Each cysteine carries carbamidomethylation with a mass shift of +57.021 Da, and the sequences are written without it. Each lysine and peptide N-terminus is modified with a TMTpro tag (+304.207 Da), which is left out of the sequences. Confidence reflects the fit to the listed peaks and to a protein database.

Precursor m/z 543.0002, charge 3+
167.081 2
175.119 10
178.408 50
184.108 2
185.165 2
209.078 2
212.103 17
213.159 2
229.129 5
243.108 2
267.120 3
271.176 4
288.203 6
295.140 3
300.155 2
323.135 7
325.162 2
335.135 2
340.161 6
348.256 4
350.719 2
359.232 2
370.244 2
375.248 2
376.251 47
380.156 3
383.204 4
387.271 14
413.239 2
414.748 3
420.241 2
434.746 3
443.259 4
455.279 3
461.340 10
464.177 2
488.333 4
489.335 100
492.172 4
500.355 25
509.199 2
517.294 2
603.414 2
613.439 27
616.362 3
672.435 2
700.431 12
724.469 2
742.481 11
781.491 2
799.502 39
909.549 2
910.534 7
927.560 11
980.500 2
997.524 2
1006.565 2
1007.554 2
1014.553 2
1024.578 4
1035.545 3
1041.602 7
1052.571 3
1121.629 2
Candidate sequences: {"AIPNQGEILVIR": 0.99}
Formula: C67[13C]7H128N18[15N]2O20
Precursor error: -0.1 ppm
Matched intensity: 75%
Protein's organism: Homo sapiens
Neutral mass: 1625.979 Da
Order not shown by the fragments: none
What each peak is:
| m/z | ion |
|---|---|
| 175.119 | y1 |
| 184.108 | int. PN-CO |
| 185.165 | int. LV-CO |
| 212.103 | int. PN |
| 213.159 | int. LV |
| 243.108 | int. NQ |
| 271.176 | y2-NH3 |
| 288.203 | y2 |
| 300.155 | int. GEI |
| 340.161 | int. PNQ |
| 348.256 | a1 |
| 370.244 | y3-NH3 |
| 376.251 | b1 |
| 387.271 | y3 |
| 413.239 | int. GEIL |
| 455.279 | y8-H2O(2+) |
| 461.340 | a2 |
| 489.335 | b2 |
| 500.355 | y4 |
| 613.439 | y5 |
| 672.435 | a4 |
| 700.431 | b4 |
| 724.469 | y6-H2O |
| 742.481 | y6 |
| 781.491 | y7-H2O |
| 799.502 | y7 |
| 909.549 | y8-H2O |
| 910.534 | y8-NH3 |
| 927.560 | y8 |
| 997.524 | b7-NH3 |
| 1014.553 | b7 |
| 1024.578 | y9-NH3 |
| 1041.602 | y9 |
| 1121.629 | y10-NH3 |

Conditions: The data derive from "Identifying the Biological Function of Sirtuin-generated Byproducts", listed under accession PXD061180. Sampled organism(s): Homo sapiens. Sample details: strain: HCT116; material: cell lysate; extract: soluble fraction after 48-58 °C heat gradient; multiplexed treatments: water control, O-acetyl-ADP-ribose, ADP-ribose, nicotinamide, NAD, AMP (1 mM each). The proteins were cleaved with trypsin. Run on Orbitrap Fusion Lumos, fragmented with HCD.